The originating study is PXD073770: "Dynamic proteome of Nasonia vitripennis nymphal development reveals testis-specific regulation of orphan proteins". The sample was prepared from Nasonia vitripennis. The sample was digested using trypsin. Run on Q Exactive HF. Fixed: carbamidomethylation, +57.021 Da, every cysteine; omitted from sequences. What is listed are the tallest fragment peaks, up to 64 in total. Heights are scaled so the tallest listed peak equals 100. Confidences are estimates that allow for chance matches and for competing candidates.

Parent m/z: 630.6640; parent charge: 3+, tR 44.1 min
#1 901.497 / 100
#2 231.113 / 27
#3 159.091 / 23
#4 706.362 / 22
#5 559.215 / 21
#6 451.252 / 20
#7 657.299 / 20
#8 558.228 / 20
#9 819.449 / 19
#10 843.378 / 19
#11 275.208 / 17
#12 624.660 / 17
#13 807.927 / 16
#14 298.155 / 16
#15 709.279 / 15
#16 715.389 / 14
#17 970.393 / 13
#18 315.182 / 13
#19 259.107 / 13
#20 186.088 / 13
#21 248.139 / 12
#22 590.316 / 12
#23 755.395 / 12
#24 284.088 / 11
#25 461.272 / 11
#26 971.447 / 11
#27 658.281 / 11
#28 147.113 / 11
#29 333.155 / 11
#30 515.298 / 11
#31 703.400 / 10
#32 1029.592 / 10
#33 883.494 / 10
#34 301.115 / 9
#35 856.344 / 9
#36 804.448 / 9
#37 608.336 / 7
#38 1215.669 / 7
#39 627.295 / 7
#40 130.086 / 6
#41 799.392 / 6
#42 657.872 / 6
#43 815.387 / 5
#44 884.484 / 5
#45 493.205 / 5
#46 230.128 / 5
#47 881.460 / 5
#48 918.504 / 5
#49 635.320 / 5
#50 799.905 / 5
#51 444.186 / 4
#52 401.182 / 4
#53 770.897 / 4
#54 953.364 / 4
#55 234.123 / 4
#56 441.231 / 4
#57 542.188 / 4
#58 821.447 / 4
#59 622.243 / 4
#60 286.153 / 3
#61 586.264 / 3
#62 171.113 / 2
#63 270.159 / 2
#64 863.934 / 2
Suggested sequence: QFGQDVWKPTIEGEKK
Estimated confidence: firm
Next best: none in contention
Molecular formula: C86H132N22O26
From protein: Calreticulin (A0A7M6UNP1)
Interpreted peaks: 901.497 y8 | 159.091 Imm-W | 559.215 b5-NH3 | 451.252 y8 2+ | 657.299 b6-H2O | 558.228 b5-H2O | 843.378 b7-H2O | 275.208 y2 | 624.660 prec-H2O 3+ | 807.927 y14 2+ | 715.389 y12 2+ | 315.182 int WK | 259.107 b2-NH3 | 186.088 int GQ | 248.139 a2 | 590.316 y5 | 461.272 y4 | 658.281 b6-NH3 | 147.113 y1 | 333.155 b3 | 515.298 y9 2+ | 703.400 y6 | 1029.592 y9 | 883.494 y8-H2O | 301.115 int GQD | 804.448 y7 | 608.336 y10 2+ | 1215.669 y10 | 627.295 int PTIEGE | 130.086 y1-NH3 | 799.392 b14-H2O 2+ | 657.872 y11 2+ | 881.460 y15 2+ | 444.186 b4-NH3 | 401.182 int DVW | 770.897 y13-NH3 2+ | 441.231 int PTIE | 286.153 int VW